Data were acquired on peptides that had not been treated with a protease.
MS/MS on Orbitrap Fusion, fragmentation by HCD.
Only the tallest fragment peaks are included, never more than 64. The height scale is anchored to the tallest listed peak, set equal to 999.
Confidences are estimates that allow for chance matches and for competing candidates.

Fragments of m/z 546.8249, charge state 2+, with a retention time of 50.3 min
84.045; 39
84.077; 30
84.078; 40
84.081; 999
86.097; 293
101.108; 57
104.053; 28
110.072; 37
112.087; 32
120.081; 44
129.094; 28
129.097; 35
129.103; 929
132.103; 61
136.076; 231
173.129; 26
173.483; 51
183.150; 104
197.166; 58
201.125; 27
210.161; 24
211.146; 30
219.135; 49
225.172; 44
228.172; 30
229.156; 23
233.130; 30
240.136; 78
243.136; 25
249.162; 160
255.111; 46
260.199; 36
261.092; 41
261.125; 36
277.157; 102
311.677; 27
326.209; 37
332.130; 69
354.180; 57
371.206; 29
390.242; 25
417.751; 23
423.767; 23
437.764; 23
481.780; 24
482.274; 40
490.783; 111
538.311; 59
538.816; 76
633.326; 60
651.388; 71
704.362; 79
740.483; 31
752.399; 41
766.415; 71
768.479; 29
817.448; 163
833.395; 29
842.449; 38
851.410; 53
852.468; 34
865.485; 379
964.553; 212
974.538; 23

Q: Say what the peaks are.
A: 132.103: y1 +L, 219.135: y2 +S, 651.388: y5 +RIY, 766.415: y6 +D, 865.485: y7 +V, 964.553: y8 +V, 228.172: b2 +KV, 437.764: b7²⁺, 201.125: y2-H2O, 210.161: b2-H2O, 211.146: b2-NH3, 101.108: a1, 538.311: prec-NH3²⁺, 371.206: int(VDR), 84.081: imm. K-NH3, 86.097: imm. L/I, 112.087: imm. R-NH3, 136.076: imm. Y, 538.816: prec-NH3²⁺+i

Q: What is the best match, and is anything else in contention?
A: KVVDRIYSL, almost certain

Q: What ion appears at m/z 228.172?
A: At m/z 228.172: b2, corresponding to the first 2 residues (KV), charge 1+.

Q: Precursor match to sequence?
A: Computed m/z 546.8242, giving +1.2 ppm error.